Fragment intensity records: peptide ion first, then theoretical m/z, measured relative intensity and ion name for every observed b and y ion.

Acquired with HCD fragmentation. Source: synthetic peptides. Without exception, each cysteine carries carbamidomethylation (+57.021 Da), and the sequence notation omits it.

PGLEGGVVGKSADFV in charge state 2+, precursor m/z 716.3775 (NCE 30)
118.0863, 110 (y1);
155.0815, 999 (b2);
265.1547, 400 (y2);
268.1656, 639 (b3);
397.2082, 559 (b4);
454.2296, 100 (b5);
511.2511, 110 (b6);
538.2507, 50 (y5);
584.3038, 220 (b13^2);
610.3195, 270 (b7);
657.8381, 190 (b14^2);
666.3457, 170 (y6);
709.3879, 240 (b8);
723.3672, 679 (y7);
822.4356, 609 (y8);
894.5043, 60 (b10);
921.5040, 160 (y9);
978.5255, 270 (y10);
981.5364, 80 (b11);
1035.5470, 889 (y11);
1052.5735, 80 (b12);
1164.5895, 410 (y12);
1167.6005, 310 (b13);
1277.6736, 80 (y13)

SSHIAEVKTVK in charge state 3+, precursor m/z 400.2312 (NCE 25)
147.1128, 435 (y1);
175.0713, 153 (b2);
238.1656, 71 (y4^2);
246.1812, 47 (y2);
287.6998, 999 (y5^2);
312.1302, 270 (b3);
313.1506, 35 (b6^2);
347.2289, 364 (y3);
352.2211, 24 (y6^2);
387.7396, 176 (y7^2);
425.2143, 188 (b4);
426.7323, 24 (b8^2);
444.2816, 329 (y8^2);
475.3239, 306 (y4);
477.2562, 94 (b9^2);
496.2514, 165 (b5);
512.8111, 705 (y9^2);
526.7904, 94 (b10^2);
556.3271, 141 (y10^2);
574.3923, 106 (y5);
625.2940, 494 (b6);
703.4349, 94 (y6);
724.3624, 118 (b7);
774.4720, 176 (y7);
852.4574, 24 (b8);
887.5560, 47 (y8)

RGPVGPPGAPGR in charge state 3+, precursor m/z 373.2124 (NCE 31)
165.1002, 20 (y3^2);
175.1190, 110 (y1);
214.1299, 30 (b2);
232.1404, 20 (y2);
277.6559, 70 (y6^2);
282.6663, 10 (b6^2);
311.1826, 40 (b3);
326.1823, 50 (y7^2);
329.1932, 130 (y3);
400.2303, 30 (y4);
410.2510, 50 (b4);
457.2518, 180 (y5);
467.2725, 999 (b5);
554.3045, 759 (y6);
564.3253, 10 (b6);
718.3995, 30 (b8)

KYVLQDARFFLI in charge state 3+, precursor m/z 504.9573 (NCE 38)
132.1019, 999 (y1);
245.1860, 120 (y2);
292.1656, 140 (b2);
374.2054, 60 (b6^2);
391.2340, 270 (b3);
487.7745, 609 (b8^2);
504.3181, 210 (b4);
561.3087, 200 (b9^2);
561.8190, 130 (y9^2);
632.3766, 20 (b5);
634.8430, 120 (b10^2);
691.3850, 10 (b11^2);
695.4239, 30 (y5);
747.4036, 110 (b6);
766.4610, 40 (y6);
818.4407, 20 (b7);
881.4880, 90 (y7);
974.5418, 40 (b8);
1121.6102, 40 (b9);
1268.6786, 40 (b10)

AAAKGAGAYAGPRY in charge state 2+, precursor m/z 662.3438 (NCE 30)
143.0815, 100 (b2);
214.1186, 50 (b3);
342.2136, 40 (b4);
399.2350, 70 (b5);
470.2722, 120 (b6);
492.2565, 50 (y4);
527.2936, 30 (b7);
555.7881, 350 (y11^2);
563.2936, 70 (y5);
571.8069, 30 (b13^2);
591.3067, 230 (y12^2);
626.8253, 80 (y13^2);
726.3569, 100 (y6);
797.3940, 80 (y7);
854.4155, 320 (y8);
925.4526, 200 (y9);
982.4741, 999 (y10);
1110.5691, 70 (y11);
1181.6062, 30 (y12)

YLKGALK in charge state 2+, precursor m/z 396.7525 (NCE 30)
147.1128, 440 (y1);
258.6788, 40 (y5^2);
260.1969, 110 (y2);
277.1547, 90 (b2);
315.2209, 80 (y6^2);
331.2340, 60 (y3);
388.2554, 649 (y4);
462.2711, 20 (b4);
516.3504, 999 (y5);
533.3082, 150 (b5);
629.4344, 470 (y6);
646.3923, 100 (b6)

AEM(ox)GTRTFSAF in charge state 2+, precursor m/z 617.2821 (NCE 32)
166.0863, 999 (y1);
201.0870, 360 (b2);
237.1234, 320 (y2);
324.1554, 40 (y3);
348.1224, 90 (b3);
382.1738, 30 (b7^2);
405.1439, 10 (b4);
455.7080, 20 (b8^2);
499.2240, 40 (b9^2);
662.2927, 80 (b6);
728.3726, 90 (y6);
763.3403, 90 (b7);
829.4203, 90 (y7);
886.4418, 669 (y8);
910.4088, 150 (b8);
997.4407, 260 (b9);
1033.4772, 310 (y9);
1068.4779, 230 (b10)

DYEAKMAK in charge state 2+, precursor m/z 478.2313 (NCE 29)
147.1128, 410 (y1);
218.1499, 130 (y2);
279.0975, 340 (b2);
349.1904, 190 (y3);
408.1401, 140 (b3);
420.7178, 450 (y7^2);
477.2854, 150 (y4);
479.1772, 50 (b4);
548.3225, 579 (y5);
677.3651, 999 (y6);
809.3498, 60 (b7);
840.4284, 50 (y7)

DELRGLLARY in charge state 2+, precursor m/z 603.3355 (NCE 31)
182.0812, 20 (y1);
245.0768, 110 (b2);
338.1823, 30 (y2);
358.1609, 20 (b3);
409.2194, 40 (y3);
481.3007, 999 (y8^2);
512.7985, 240 (b9^2);
514.2620, 50 (b4);
522.3035, 579 (y4);
545.8220, 729 (y9^2);
635.3875, 30 (y5);
684.3675, 50 (b6);
692.4090, 200 (y6);
797.4516, 90 (b7);
868.4887, 60 (b8)

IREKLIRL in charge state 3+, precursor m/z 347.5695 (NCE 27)
132.1019, 70 (y1);
257.6892, 50 (y4^2);
264.1686, 40 (b4^2);
270.1924, 130 (b2);
288.2030, 390 (y2);
320.7107, 170 (b5^2);
399.2350, 120 (b3);
401.2871, 999 (y3);
464.3085, 330 (y7^2);
514.3712, 490 (y4);
527.3300, 430 (b4);
640.4141, 20 (b5)

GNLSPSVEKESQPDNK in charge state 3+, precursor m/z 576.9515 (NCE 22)
172.0717, 190 (b2);
261.1557, 30 (y2);
285.1557, 120 (b3);
372.1878, 120 (b4);
473.2354, 40 (y4);
630.8069, 20 (y11^2);
679.3333, 999 (y12^2);
722.8494, 709 (y13^2);
779.3914, 370 (y14^2)

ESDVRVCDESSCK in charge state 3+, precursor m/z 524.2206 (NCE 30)
147.1128, 70 (y1);
217.0819, 60 (b2);
241.1074, 30 (y4^2);
307.1435, 140 (y2);
394.1755, 170 (y3);
443.1575, 40 (y7^2);
481.2075, 519 (y4);
492.6917, 20 (y8^2);
570.7422, 999 (y9^2);
610.2501, 240 (y5);
620.2764, 509 (y10^2);
677.7899, 609 (y11^2);
721.3060, 290 (y12^2);
725.2770, 380 (y6);
885.3077, 220 (y7);
984.3761, 70 (y8)

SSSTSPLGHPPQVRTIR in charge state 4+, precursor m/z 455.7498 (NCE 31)
175.0713, 190 (b2);
175.1190, 60 (y1);
322.8663, 90 (y8^3);
368.5526, 30 (y9^3);
387.5598, 60 (y10^3);
425.2544, 70 (y11^3);
435.2694, 90 (y7^2);
457.6053, 629 (y12^3);
483.7958, 999 (y8^2);
486.6160, 340 (y13^3);
520.2986, 50 (y14^3);
549.3093, 120 (y15^3);
552.3253, 160 (y9^2);
578.3199, 30 (y16^3);
580.8360, 519 (y10^2);
637.3780, 230 (y11^2);
685.9044, 599 (y12^2);
729.4204, 220 (y13^2);
779.9443, 20 (y14^2)

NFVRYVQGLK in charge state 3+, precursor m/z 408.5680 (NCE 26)
147.1128, 200 (y1);
260.1969, 50 (y2);
262.1186, 50 (b2);
317.2183, 250 (y3);
432.2585, 390 (y7^2);
445.2769, 260 (y4);
481.7927, 999 (y8^2);
544.3453, 50 (y5);
555.3269, 390 (y9^2);
680.3515, 20 (b5);
707.4086, 40 (y6)